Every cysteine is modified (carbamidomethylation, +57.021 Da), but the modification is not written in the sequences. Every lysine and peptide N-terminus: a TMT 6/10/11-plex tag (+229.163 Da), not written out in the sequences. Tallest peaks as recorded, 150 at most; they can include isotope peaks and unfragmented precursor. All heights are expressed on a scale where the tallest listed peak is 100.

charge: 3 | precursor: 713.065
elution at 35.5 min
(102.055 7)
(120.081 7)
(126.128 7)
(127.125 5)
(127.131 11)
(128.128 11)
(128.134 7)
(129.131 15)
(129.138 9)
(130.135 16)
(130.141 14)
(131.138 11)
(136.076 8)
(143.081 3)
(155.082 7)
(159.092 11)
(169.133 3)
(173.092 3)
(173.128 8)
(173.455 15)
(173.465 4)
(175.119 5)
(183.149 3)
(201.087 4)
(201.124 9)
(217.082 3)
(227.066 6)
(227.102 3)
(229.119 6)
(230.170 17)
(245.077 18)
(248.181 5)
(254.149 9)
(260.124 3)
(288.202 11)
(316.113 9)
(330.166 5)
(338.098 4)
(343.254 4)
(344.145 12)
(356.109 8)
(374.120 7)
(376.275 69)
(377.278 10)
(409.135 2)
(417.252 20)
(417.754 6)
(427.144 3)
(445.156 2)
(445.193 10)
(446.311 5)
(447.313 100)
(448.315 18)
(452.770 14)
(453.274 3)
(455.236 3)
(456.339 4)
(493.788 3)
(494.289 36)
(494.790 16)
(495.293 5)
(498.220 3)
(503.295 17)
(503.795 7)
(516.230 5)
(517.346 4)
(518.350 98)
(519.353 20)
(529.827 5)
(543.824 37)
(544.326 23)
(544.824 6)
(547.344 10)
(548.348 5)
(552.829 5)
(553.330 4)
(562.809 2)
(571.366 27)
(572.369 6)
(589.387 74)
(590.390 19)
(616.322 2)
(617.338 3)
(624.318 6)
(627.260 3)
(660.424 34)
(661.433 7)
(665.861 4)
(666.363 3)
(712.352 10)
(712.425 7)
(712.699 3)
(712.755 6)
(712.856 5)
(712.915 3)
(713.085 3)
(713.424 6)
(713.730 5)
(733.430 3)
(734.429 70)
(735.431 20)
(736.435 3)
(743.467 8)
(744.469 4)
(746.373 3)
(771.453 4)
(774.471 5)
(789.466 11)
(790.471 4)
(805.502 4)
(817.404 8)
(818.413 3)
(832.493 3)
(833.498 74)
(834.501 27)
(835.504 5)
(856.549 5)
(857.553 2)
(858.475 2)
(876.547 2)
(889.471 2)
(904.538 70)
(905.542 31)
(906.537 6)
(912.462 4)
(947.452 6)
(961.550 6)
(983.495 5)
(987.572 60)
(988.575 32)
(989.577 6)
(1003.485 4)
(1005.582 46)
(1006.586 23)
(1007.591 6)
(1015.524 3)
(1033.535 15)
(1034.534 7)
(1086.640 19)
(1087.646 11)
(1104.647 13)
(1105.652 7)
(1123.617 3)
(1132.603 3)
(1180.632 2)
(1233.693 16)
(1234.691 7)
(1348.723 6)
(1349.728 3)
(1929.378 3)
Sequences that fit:
#1 LLDYVATVEDEAAAAK (firm, 99%)
Calculated mass: 2136.1720 Da | Matched intensity: 74% | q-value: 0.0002 | Protein: Dual E2 ubiquitin-conjugating enzyme/E3 ubiquitin-protein ligase BIRC6 (BIRC6, Q9NR09) | Location: 2178-2193 | Precursor neutral mass: 2136.173 Da | Order taken from the database: none
Matched peaks: imm. E at 102.055, tag reporter at 126.128, tag reporter at 127.125, tag reporter at 127.131, tag reporter at 128.128, tag reporter at 128.134, tag reporter at 129.131, tag reporter at 129.138, tag reporter at 130.135, tag reporter at 130.141, tag reporter at 131.138, imm. Y at 136.076, AA internal at 143.081, AT-H2O internal at 155.082, AT internal at 173.092, TV-CO internal at 173.128, EA internal at 201.087, TV internal at 201.124, ED-CO internal at 217.082, ED-H2O internal at 227.066, LD internal at 229.119, tag ion at 230.170, ED internal at 245.077, DEA internal at 316.113, TVE internal at 330.166, b1 at 343.254, VED internal at 344.145, EDE-H2O internal at 356.109, EDE internal at 374.120, y1 at 376.275, y1 13C at 377.278, EDEA internal at 445.156, TVED internal at 445.193, y2 at 447.313, y2 13C at 448.315, b2 at 456.339, y3 at 518.350, y3 13C at 519.353, b3 at 571.366, b3 13C at 572.369, y4 at 589.387, y4 13C at 590.390, y5 at 660.424, y5 13C at 661.433, b4 at 734.429, b4 13C at 735.431, b4 13C2 at 736.435, y6-H2O at 771.453, y6 at 789.466, y6 13C at 790.471, a5 at 805.502, b5 at 833.498, b5 13C at 834.501, b5 13C2 at 835.504, b6 at 904.538, b6 13C at 905.542, b6 13C2 at 906.537, b7-H2O at 987.572, b7-H2O 13C at 988.575, b7-H2O 13C2 at 989.577, b7 at 1005.582, b7 13C at 1006.586, b7 13C2 at 1007.591, y8-H2O at 1015.524, y8 at 1033.535, y8 13C at 1034.534, b8-H2O at 1086.640, b8-H2O 13C at 1087.646, b8 at 1104.647, b8 13C at 1105.652, y9 at 1132.603, b9 at 1233.693, b9 13C at 1234.691, b10 at 1348.723, b10 13C at 1349.728

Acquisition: Derived from Homo sapiens. The sample: material: sperm from semen; clinical group: normal. Digest: trypsin. Fragment spectra were generated by HCD and measured on Orbitrap Fusion.